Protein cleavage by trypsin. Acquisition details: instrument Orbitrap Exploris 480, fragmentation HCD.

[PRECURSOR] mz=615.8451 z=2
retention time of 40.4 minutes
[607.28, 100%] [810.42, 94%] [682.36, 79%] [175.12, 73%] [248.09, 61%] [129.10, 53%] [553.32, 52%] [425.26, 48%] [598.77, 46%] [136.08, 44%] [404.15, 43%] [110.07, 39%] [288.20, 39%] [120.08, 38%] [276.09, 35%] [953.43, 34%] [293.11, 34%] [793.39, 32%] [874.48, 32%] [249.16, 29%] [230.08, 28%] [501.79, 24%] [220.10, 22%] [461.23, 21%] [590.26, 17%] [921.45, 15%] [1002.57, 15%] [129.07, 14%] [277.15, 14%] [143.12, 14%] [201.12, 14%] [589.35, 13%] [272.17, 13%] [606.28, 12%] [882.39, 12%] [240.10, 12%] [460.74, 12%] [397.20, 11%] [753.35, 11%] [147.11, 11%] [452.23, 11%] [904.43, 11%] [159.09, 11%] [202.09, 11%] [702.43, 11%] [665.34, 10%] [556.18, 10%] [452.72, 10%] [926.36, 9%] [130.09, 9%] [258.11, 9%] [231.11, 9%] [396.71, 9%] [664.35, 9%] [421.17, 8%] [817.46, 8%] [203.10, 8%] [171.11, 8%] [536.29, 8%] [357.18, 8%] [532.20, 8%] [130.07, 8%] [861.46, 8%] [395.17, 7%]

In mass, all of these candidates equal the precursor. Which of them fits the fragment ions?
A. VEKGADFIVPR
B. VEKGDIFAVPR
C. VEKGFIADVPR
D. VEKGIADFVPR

Which one? B, VEKGDIFAVPR.

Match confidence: 0.99
Assigned peaks: 175.12 (y1+), 120.08 (immonium F), 874.48 (y8+), 501.79 (y9++), 1002.57 (y9+), 201.12 (a2+), 589.35 (y5+), 272.17 (y2+), 702.43 (y6+), 817.46 (y7+)
Likely also present: YLAEFSSGAER (2+), giving 277.15 (b2+), 606.28 (y6+), 753.35 (y7+), 882.39 (y8+), 953.43 (y9+)